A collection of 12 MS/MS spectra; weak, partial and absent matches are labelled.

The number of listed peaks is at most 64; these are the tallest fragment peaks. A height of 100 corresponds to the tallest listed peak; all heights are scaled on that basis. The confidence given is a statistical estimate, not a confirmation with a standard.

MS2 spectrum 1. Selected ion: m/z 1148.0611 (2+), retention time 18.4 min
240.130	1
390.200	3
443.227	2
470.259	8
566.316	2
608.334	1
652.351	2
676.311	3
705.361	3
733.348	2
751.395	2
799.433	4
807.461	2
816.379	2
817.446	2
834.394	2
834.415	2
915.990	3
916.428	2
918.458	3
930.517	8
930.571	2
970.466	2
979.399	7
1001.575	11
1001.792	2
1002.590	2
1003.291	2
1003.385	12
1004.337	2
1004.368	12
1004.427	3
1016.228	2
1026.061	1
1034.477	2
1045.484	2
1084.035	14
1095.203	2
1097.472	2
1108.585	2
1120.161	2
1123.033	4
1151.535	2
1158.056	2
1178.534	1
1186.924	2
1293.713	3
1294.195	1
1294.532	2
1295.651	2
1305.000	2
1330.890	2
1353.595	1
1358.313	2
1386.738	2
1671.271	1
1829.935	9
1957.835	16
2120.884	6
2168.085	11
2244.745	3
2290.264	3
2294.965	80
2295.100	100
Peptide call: QVQ(deam)LISFIAYKPPGC(cam)EESGGN
ID confidence: tentative, 50%
Close rivals: Q(deam)VQLISFIAYKPPGC(cam)EESGGN (speculative, 10%); something else (tentative, 40%)
Fragment assignments for the leading candidate: 470.259 (b4), 566.316 (b5-NH3), 799.433 (b7-H2O), 817.446 (b7), 930.517 (b8), 1001.575 (b9), 1003.385 (y10), 1034.477 (y19^2), 1084.035 (y20^2), 1294.532 (y12), 2295.100 (p)

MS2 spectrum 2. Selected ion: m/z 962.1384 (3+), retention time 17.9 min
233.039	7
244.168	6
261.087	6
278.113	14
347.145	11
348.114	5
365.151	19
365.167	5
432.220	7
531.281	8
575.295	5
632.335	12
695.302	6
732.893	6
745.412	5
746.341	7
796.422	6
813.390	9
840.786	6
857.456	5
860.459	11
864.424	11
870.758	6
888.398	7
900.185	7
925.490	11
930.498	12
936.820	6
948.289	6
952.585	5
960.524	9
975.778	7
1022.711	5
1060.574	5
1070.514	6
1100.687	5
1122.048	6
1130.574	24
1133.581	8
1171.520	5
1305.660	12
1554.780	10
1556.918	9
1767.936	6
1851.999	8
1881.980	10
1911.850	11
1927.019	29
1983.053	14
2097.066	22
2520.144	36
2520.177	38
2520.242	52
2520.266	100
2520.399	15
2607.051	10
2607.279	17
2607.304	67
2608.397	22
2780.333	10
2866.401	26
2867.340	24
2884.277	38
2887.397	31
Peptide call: NYSPYYNTID(-h2o)DLKDQIVDLTVGNNK
ID confidence: speculative, 10%
Close rivals: NYSPYYNTIDDLKD(-h2o)QIVDLTVGNNK (speculative, 10%); NYSPYYNTIDD(-h2o)LKDQIVDLTVGNNK (speculative, 10%); NYSPYYNT(-h2o)IDDLKDQIVDLTVGNNK (speculative, 5%); something else (fair, 65%)
Fragment assignments for the leading candidate: 261.087 (b2-NH3), 278.113 (b2), 348.114 (b3-NH3), 365.151 (b3), 432.220 (y4), 531.281 (y5), 632.335 (y6), 745.412 (y7), 860.459 (y8), 1070.514 (b18^2), 1122.048 (y20-NH3^2), 1130.574 (y20^2), 1881.980 (y17), 1983.053 (y18), 2097.066 (y19), 2520.266 (y22), 2607.304 (y23)

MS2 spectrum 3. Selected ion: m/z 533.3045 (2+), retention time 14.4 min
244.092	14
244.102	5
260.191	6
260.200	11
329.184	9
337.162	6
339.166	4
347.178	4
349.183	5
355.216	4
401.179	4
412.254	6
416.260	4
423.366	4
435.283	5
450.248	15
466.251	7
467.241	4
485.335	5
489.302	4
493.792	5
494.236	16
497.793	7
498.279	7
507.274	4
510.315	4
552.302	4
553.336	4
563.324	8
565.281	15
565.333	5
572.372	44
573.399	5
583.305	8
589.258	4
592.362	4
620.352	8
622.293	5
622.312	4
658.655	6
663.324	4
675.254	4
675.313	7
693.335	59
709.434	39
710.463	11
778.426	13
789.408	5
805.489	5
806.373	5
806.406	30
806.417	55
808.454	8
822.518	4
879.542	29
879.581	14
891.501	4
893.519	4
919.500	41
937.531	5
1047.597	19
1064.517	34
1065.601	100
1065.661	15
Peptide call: ADGLHAQLLK
ID confidence: firm, 99%
Modified residues: none
Theoretical neutral mass: 1064.5978 Da
Fragment assignments: 244.092 (b3), 260.200 (y2), 337.162 (HAQ internal), 339.166 (b4-H2O), 355.216 (y6^2), 450.248 (LHAQ internal), 494.236 (b5), 497.793 (y9^2), 565.281 (b6), 572.372 (y5), 675.313 (b7-H2O), 693.335 (b7), 709.434 (y6), 778.426 (a8), 805.489 (y7-NH3), 806.417 (b8), 822.518 (y7), 879.542 (y8), 891.501 (a9), 919.500 (b9), 1065.601 (p)

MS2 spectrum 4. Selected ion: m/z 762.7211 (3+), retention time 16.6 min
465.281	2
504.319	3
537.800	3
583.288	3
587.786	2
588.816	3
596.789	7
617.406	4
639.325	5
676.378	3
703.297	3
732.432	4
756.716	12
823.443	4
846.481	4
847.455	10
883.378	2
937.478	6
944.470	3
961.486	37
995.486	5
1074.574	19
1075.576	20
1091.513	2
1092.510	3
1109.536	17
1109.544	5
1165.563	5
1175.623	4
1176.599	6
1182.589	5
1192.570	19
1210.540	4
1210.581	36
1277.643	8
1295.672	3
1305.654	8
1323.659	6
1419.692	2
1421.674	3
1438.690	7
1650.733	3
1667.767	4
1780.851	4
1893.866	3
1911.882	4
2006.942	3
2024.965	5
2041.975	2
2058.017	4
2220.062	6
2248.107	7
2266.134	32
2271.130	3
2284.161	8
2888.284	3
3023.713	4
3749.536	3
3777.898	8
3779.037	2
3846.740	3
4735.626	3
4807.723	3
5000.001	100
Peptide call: IAEEFYQLDTIDATVNLGGSK at M+2
ID confidence: tentative, 55%
Close rivals: IAEEFYQLDTIDATVN(deam)LGGSK at M+1 (speculative, 5%); something else (tentative, 40%)
Fragment assignments for the leading candidate: 537.800 (y11^2), 846.481 (y9), 944.470 (y10-NH3), 961.486 (y10), 1074.574 (y11), 1075.576 (y11+i), 1091.513 (b9-H2O), 1092.510 (b9-NH3), 1109.536 (b9), 1175.623 (y12), 1182.589 (a10), 1192.570 (b10-H2O), 1210.581 (b10), 1295.672 (a11), 1305.654 (b11-H2O), 1323.659 (b11), 1421.674 (b12-NH3), 1438.690 (b12), 2284.161 (p)

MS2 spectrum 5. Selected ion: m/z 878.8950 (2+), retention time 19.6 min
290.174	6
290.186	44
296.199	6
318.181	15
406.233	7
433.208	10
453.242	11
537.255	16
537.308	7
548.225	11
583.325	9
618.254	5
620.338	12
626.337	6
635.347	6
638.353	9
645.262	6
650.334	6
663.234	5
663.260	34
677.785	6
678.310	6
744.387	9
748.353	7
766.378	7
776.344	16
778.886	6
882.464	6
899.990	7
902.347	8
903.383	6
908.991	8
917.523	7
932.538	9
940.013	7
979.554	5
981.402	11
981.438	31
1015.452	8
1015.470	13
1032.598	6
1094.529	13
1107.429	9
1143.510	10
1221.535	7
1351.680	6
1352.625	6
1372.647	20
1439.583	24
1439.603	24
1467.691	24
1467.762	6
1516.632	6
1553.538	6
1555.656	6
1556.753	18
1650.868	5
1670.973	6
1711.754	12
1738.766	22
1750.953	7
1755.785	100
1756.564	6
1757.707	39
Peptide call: (cam)-FLDDDLTDDIMC(cam)VK
ID confidence: fair, 70%
Close rivals: something else (speculative, 30%)
Fragment assignments: 290.186 (a2), 318.181 (b2), 433.208 (b3), 537.255 (y4), 548.225 (b4), 645.262 (b5-H2O), 650.334 (y5), 663.260 (b5), 748.353 (a6), 776.344 (b6), 981.438 (y8), 1094.529 (y9), 1439.603 (y12)

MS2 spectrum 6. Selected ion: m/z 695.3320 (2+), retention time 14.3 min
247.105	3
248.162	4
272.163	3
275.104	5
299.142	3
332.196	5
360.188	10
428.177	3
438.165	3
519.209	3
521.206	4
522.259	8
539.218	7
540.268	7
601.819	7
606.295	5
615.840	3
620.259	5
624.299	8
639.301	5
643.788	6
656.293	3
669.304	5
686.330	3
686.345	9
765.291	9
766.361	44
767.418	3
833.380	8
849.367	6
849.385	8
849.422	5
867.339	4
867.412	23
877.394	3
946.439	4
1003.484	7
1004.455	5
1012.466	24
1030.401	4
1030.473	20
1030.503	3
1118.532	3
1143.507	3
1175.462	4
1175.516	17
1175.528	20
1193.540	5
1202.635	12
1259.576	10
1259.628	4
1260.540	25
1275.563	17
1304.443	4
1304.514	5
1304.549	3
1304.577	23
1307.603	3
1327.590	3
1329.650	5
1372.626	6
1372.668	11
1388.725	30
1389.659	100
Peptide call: LT(-h2o)YYTPEYETK
ID confidence: fair, 80%
Close rivals: something else (speculative, 20%)
Fragment assignments: 248.162 (y2), 332.196 (a3), 360.188 (b3), 519.209 (PEYE internal), 522.259 (y4-H2O), 540.268 (y4), 606.295 (b5-H2O), 620.259 (PEYET internal), 624.299 (b5), 669.304 (y5), 686.330 (p-H2O^2), 766.361 (y6), 849.385 (y7-H2O), 867.412 (y7), 1012.466 (y8-H2O), 1030.473 (y8), 1175.528 (y9-H2O), 1193.540 (y9), 1389.659 (p)

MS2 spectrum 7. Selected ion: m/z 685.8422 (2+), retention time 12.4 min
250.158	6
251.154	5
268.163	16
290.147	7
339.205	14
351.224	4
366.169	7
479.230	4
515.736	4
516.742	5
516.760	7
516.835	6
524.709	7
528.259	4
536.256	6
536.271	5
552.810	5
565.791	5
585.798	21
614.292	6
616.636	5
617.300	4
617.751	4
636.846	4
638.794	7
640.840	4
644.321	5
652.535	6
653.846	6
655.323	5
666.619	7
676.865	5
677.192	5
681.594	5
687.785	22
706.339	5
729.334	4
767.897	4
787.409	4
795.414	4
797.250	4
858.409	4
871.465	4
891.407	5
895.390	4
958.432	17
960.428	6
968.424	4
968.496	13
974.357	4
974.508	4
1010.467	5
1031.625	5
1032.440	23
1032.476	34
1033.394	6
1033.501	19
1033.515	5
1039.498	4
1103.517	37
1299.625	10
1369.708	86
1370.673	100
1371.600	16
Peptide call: unidentified

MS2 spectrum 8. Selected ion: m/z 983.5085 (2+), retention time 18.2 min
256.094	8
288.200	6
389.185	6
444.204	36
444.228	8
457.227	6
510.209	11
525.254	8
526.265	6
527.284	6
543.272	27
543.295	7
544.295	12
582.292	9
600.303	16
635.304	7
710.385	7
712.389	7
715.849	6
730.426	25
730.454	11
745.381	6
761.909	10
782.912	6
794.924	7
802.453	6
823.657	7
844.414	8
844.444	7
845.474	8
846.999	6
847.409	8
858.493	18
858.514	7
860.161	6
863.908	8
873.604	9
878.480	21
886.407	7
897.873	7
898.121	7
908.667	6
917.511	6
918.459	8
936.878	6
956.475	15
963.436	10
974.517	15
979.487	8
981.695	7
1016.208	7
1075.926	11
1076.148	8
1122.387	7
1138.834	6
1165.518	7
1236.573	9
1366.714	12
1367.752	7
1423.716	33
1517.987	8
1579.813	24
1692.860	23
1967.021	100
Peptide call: (cam)-SELGVGPFYTGAPM(ox)VVLR
ID confidence: speculative, 35%
Close rivals: something else (fair, 65%)
Fragment assignments: 256.094 (b2-H2O), 288.200 (y2), 444.204 (b4), 525.254 (b5-H2O), 543.272 (b5), 582.292 (b6-H2O), 600.303 (b6), 730.426 (y6), 761.909 (y14^2), 844.414 (b8), 858.493 (y8), 974.517 (p-H2O^2), 1236.573 (b12), 1366.714 (y12), 1423.716 (y13), 1579.813 (y15)

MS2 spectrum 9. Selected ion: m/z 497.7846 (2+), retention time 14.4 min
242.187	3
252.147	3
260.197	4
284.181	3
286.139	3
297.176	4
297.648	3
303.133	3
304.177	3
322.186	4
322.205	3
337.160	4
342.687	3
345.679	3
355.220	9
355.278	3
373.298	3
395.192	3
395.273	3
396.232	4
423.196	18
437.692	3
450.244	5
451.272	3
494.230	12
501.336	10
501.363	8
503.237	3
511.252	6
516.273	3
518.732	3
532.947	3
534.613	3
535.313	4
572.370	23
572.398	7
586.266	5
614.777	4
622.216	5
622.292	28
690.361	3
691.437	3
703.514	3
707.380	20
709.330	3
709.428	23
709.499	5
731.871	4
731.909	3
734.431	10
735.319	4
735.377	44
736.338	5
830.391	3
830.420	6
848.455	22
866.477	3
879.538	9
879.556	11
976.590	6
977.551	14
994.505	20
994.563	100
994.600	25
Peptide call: DGLHAQLLK
ID confidence: firm, 99%
Modified residues: none
Theoretical neutral mass: 993.5607 Da
Fragment assignments: 242.187 (y2-H2O), 260.197 (y2), 286.139 (b3), 303.133 (b6-NH3^2), 322.186 (LHA internal), 337.160 (HAQ internal), 355.220 (y6^2), 423.196 (b4), 450.244 (LHAQ internal), 494.230 (b5), 501.336 (y4), 572.370 (y5), 622.292 (b6), 707.380 (a7), 709.428 (y6), 735.377 (b7), 848.455 (b8), 879.538 (y8), 994.563 (p)

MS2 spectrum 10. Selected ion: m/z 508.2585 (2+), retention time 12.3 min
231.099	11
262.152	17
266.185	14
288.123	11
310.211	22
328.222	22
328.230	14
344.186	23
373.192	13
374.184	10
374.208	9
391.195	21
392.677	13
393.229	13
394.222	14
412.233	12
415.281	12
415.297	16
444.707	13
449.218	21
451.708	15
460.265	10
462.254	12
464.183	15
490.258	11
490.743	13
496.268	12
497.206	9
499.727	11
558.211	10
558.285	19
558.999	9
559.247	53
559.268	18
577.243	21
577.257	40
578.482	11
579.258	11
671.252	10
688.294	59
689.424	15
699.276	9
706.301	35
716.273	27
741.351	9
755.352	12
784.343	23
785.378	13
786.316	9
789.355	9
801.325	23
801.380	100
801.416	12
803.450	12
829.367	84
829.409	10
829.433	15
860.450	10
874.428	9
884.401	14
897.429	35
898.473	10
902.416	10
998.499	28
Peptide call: TLLE(-h2o)GEESR
ID confidence: tentative, 40%
Close rivals: TLLEGE(-h2o)ESR (speculative, 35%); something else (speculative, 25%)
Fragment assignments for the leading candidate: 262.152 (y2), 310.211 (b3-H2O), 328.222 (b3), 391.195 (y3), 392.677 (y7-NH3^2), 449.218 (y8-NH3^2), 496.268 (b5), 559.247 (y5-H2O), 577.257 (y5), 671.252 (y6-NH3), 688.294 (y6), 784.343 (y7-NH3), 801.380 (y7), 897.429 (y8-NH3)

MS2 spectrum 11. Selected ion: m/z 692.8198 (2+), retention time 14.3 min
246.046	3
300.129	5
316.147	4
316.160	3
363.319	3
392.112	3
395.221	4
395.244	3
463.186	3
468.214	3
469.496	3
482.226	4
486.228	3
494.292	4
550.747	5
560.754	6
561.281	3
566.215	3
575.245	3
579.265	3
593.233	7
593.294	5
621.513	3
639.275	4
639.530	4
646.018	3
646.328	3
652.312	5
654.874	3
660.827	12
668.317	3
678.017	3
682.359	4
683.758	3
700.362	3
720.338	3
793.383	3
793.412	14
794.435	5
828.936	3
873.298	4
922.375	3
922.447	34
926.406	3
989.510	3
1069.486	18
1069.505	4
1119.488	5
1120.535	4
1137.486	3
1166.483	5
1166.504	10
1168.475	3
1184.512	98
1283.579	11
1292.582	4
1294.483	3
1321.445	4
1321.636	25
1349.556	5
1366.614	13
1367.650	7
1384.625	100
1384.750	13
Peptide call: TVDM(ox)EST(-h2o)EVFTK
ID confidence: speculative, 35%
Close rivals: TVDM(ox)ES(-h2o)TEVFTK (speculative, 30%); TVDM(ox)ESTE(-h2o)VFTK (speculative, 25%)
Fragment assignments for the leading candidate: 316.147 (b3), 392.112 (DM(ox)E internal), 463.186 (b4), 494.292 (y4), 793.412 (y7), 922.447 (y8), 926.406 (b9-CH4SO), 1069.486 (y9), 1119.488 (b10-H2O), 1137.486 (b10), 1166.504 (y10-H2O), 1184.512 (y10), 1283.579 (y11), 1384.625 (p)

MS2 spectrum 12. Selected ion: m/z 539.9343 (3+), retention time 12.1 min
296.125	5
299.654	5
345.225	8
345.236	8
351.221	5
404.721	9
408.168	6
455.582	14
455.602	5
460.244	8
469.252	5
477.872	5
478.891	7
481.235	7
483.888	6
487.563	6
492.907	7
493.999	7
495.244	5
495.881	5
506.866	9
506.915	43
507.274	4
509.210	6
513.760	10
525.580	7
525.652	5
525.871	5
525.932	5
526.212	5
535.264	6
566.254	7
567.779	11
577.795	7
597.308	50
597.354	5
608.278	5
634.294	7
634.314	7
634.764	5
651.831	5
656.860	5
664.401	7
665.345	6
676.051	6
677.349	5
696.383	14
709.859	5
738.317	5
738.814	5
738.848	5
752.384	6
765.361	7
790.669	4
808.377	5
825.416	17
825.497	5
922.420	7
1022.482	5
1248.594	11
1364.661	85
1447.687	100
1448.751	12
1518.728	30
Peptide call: VAT(-h2o)PDQAQEVHDGLR
ID confidence: fair, 65%
Close rivals: VATPD(-h2o)QAQEVHDGLR (speculative, 15%); something else (speculative, 20%)
Fragment assignments for the leading candidate: 296.125 (T(-h2o)PD internal), 345.225 (y3), 460.244 (y4), 506.915 (y14^3), 567.779 (y10-H2O^2), 597.308 (y5), 634.314 (y11^2), 696.383 (y6), 825.416 (y7), 922.420 (b9), 1364.661 (y12), 1447.687 (y13), 1518.728 (y14)

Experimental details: Organism of origin: Oryza sativa. The study seeks protein interactors of DNR1, a rice factor regulating nitrogen use efficiency. DNR1-Flag was immunoprecipitated from transgenic rice lines and co-purified proteins were identified by mass spectrometry. Experimental condition: strain: Zhonghua 11; genotype: pAct::DNR1-Flag transgenic; treatment: anti-Flag co-immunoprecipitation of DNR1-Flag; extract: anti-Flag immunoprecipitate, gel band. Peptides were generated by digestion with trypsin. Instrument used: autoflex. Fragmentation used: CID.